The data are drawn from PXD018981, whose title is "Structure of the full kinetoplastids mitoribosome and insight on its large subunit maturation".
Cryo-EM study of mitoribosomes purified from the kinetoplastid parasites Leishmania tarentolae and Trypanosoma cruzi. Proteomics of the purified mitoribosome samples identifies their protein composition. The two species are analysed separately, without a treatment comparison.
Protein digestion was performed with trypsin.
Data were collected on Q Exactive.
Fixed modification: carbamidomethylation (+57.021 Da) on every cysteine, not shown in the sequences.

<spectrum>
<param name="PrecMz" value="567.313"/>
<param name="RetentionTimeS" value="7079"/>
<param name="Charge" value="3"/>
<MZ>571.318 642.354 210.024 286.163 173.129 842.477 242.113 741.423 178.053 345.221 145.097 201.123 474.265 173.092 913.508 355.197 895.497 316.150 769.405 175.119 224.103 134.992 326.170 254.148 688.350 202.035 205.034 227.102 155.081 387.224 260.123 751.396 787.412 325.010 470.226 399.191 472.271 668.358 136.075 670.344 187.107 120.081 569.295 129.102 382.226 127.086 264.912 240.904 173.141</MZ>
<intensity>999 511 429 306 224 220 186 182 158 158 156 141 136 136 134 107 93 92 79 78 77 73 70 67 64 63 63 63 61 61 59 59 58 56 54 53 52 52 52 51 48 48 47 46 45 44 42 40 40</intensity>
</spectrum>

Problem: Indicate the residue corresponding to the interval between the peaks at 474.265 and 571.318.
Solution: Gap 97.053: proline (P), residue mass 97.053.

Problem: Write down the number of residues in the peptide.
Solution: The peptide has 17 residues.

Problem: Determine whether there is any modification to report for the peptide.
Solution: No, nothing to report.

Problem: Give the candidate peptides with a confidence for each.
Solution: ATSLVTDVATVAPEVAR (99%)

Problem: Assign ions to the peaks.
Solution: a2 = 145.097 | b2-H2O = 155.081 | b2 = 173.092 | internal SL-CO = 173.129 | y1 = 175.119 | internal SL = 201.123 | internal PE = 227.102 | b3-H2O = 242.113 | b3 = 260.123 | y5(2+) = 286.163 | internal VTD = 316.150 | internal PEV = 326.170 | y3 = 345.221 | b4-H2O = 355.197 | b5 = 472.271 | y4 = 474.265 | y5 = 571.318 | y6 = 642.354 | b7-H2O = 670.344 | b7 = 688.350 | y7 = 741.423 | b8-H2O = 769.405 | b8 = 787.412 | y8 = 842.477 | y9-H2O = 895.497 | y9 = 913.508

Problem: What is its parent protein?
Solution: Uncharacterized protein (ECC02_004773, A0A7J6Y819, Trypanosoma cruzi), residues 376 to 392; the same sequence is also encoded elsewhere (other genes: 3).

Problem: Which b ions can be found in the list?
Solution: b2, b3, b5, b7 and b8.